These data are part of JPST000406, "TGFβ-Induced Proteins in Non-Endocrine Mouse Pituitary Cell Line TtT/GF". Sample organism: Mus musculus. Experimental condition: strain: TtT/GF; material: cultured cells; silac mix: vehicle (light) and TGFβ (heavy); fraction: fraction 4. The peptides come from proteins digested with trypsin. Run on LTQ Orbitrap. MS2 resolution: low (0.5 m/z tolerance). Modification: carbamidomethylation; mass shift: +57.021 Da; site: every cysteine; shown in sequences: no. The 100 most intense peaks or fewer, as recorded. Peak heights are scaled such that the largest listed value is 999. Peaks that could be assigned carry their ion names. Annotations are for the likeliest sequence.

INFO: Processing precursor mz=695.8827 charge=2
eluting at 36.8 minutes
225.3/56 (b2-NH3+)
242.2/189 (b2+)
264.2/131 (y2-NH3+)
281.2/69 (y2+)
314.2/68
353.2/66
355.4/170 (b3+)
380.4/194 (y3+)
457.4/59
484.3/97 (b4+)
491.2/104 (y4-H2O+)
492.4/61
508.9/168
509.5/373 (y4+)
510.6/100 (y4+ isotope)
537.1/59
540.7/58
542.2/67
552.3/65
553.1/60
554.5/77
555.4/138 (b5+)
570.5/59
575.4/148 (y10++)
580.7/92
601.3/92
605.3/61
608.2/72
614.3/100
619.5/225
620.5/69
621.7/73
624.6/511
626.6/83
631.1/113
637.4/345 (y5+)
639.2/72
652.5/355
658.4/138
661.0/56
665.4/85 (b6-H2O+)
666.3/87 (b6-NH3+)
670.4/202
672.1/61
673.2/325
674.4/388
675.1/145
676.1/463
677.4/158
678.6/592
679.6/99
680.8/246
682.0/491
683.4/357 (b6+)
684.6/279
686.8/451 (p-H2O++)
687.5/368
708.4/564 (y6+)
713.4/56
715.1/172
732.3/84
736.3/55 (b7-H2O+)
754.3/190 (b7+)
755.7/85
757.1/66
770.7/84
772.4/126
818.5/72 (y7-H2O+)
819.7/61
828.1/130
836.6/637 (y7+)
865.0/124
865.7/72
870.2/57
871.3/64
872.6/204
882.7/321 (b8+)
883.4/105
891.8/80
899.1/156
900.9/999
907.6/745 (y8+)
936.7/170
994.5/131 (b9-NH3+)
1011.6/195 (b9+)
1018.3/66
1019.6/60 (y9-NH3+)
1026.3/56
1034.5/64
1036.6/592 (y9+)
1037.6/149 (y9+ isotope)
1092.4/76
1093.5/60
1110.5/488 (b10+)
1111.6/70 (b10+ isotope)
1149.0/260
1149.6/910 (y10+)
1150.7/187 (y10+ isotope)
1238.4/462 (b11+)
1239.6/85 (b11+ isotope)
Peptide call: LQLEAQAQEVQK[Label:13C(6)] [confident]
PTMs: a heavy SILAC label on K12 | Chemical formula: C53[13C]6H101N17O21 | Theoretical neutral mass: 1389.7559 Da | Precursor mass error: -3.6 ppm | Explained intensity: 47% | Cleavages seen: 10 of 11 | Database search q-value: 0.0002 | Precursor neutral mass: 1389.751 Da | Order taken from the database: L1-Q2